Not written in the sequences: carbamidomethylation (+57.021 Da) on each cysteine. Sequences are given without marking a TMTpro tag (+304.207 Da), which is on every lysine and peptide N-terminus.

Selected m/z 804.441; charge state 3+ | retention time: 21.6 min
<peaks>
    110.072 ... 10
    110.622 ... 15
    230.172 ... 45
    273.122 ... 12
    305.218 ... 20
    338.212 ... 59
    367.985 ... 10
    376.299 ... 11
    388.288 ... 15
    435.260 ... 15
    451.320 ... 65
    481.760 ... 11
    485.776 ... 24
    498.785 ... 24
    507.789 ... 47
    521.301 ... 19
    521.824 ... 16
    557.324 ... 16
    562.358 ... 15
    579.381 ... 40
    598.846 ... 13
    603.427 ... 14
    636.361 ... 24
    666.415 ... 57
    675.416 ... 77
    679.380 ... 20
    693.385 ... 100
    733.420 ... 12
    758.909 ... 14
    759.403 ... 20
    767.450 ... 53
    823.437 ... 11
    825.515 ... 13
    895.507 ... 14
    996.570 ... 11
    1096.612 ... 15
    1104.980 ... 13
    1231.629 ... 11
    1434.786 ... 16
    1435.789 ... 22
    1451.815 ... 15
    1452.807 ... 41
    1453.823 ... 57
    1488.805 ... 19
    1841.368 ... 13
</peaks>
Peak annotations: y1 at 451.320; y2 at 579.381; y3 at 666.415; y4 at 767.450; y5 at 895.507; b3 at 675.416; b3^2+ at 338.212; b6^2+ at 507.789; b7^2+ at 557.324; b9^2+ at 636.361; b10^2+ at 693.385; b11^2+ at 758.909; y2-NH3 at 562.358; b6-H2O at 996.570; b6-H2O^2+ at 498.785; b7-NH3 at 1096.612; b8-H2O^2+ at 598.846; internal-TGN at 273.122; immonium H at 110.072; whole tag at 305.218
Likeliest peptide: RVDHTTVTGNMQTSQK (prob. 0.99)
PTMs: only the fixed ones | Monoisotopic mass: 2410.2884 Da | Explained intensity: 59% | Backbone bonds with an ion: 10 of 15 | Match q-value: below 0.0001 | Protein: G protein-regulated inducer of neurite outgrowth 1 (Gprin1, Q3UNH4) | Residues: 404-419 | Protein's organism: Mus musculus | Precursor neutral mass: 2410.301 Da | Order taken from the database: R1-D3, H4-T6, T8-G9

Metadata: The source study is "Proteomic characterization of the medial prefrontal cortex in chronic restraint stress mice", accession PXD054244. Species sampled: Mus musculus. Peptides were generated by digestion with trypsin. The measurements were made on Orbitrap Fusion Lumos.